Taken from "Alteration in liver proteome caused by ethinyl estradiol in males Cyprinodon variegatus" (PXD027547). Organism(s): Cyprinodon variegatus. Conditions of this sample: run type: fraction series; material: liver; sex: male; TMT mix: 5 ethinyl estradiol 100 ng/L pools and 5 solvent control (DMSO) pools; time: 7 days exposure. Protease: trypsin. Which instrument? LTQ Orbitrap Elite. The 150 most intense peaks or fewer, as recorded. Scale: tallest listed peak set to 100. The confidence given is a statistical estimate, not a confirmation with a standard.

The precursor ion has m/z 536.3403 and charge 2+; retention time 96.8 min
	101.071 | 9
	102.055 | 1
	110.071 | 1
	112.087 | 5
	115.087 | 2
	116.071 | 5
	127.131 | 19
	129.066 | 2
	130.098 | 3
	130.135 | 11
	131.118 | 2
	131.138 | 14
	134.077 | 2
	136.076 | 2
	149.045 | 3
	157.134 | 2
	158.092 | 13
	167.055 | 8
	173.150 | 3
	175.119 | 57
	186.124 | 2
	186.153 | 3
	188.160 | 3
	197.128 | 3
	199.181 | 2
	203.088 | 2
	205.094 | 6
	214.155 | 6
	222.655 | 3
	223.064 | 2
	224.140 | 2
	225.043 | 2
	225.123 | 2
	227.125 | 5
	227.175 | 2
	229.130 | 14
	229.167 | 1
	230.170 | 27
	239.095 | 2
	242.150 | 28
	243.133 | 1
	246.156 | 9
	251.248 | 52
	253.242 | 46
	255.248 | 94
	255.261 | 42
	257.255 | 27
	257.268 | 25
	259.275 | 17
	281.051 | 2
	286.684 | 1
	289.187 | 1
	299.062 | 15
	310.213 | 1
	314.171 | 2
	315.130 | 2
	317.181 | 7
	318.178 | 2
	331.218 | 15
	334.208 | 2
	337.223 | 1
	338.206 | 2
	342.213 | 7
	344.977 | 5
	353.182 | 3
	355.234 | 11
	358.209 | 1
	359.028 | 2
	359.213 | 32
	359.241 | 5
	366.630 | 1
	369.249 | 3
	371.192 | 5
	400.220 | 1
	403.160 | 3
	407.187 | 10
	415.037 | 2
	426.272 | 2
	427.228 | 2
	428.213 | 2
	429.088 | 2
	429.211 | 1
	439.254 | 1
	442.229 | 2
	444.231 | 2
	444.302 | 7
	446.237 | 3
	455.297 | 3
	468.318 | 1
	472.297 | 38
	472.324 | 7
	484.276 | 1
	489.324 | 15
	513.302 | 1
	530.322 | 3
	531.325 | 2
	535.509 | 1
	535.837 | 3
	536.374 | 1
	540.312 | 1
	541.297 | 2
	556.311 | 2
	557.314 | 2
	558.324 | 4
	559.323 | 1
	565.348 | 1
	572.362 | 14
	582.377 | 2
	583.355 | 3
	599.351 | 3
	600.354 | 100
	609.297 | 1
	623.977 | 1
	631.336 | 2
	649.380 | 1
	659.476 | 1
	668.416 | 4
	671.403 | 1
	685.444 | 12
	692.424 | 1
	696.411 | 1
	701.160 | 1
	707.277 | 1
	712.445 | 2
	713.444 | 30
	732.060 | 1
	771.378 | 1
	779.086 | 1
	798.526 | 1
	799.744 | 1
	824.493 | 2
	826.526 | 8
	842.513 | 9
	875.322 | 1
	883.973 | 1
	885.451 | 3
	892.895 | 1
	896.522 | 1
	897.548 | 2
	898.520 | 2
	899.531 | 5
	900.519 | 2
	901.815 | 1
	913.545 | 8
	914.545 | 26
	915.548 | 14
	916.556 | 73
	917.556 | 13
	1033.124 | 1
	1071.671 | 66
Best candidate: (tmt)-EIQILAR
Probability correct: 98%
Modifications: a TMT 6/10/11-plex tag on the N-terminus | Molecular formula: C45[13C]4H87N12[15N]O13 | Precursor error: +0.9 ppm | Cleavages seen: 6 of 6
What each peak is:
  101.071 imm. Q
  102.055 imm. E
  112.087 imm. R-17
  127.131 reporter
  130.135 reporter
  131.138 reporter
  158.092 y1-17
  175.119 y1
  229.130 y2-17
  230.170 tag ion
  246.156 y2
  331.218 a1
  342.213 y3-17
  355.234 int(IQI)
  359.213 b1
  359.241 y3
  426.272 int(QILA)
  444.302 a2
  455.297 y4-17
  468.318 int(IQIL)
  472.297 b2
  472.324 y4
  572.362 a3
  583.355 y5-17
  600.354 b3
  685.444 a4
  696.411 b4-17
  713.444 b4
  798.526 a5
  826.526 b5
  1071.671 precursor